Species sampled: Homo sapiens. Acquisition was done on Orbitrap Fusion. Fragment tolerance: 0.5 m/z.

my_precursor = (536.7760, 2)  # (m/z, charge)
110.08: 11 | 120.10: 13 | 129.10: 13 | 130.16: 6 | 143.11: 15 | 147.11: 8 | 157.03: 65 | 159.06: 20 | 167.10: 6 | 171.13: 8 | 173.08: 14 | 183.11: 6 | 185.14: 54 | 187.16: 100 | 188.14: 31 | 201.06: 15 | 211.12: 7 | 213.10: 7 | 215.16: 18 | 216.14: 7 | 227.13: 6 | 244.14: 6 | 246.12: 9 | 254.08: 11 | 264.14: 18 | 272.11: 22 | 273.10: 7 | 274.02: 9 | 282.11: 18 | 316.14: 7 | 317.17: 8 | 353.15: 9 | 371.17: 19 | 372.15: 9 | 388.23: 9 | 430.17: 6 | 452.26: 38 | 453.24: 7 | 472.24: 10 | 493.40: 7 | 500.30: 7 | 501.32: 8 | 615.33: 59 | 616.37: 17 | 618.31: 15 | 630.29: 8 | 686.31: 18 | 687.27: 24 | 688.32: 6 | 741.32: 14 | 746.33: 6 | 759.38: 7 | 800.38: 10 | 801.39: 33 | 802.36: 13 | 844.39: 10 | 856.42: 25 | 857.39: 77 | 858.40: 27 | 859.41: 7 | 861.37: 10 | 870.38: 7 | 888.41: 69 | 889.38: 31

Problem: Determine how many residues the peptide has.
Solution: Residue count: 9.

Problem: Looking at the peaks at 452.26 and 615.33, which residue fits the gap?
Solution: The match is tyrosine (Y): gap 163.07, residue mass 163.06.

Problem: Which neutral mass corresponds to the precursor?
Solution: 1071.537 Da, i.e. (m/z − 1.00728) × 2.

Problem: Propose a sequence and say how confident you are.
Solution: SPSWYGIPR[Label:13C(6)15N(4)]
ID confidence: 0.99

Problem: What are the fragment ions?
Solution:
157.03,a2
159.06,Imm-W
185.14,y1
244.14,a3
254.08,b3-H2O
264.14,y2-H2O
272.11,b3
282.11,y2
430.17,a4
452.26,y4
453.24,y4 13C
493.40,y8²⁺
615.33,y5
616.37,y5 13C
801.39,y6
802.36,y6 13C
888.41,y7
889.38,y7 13C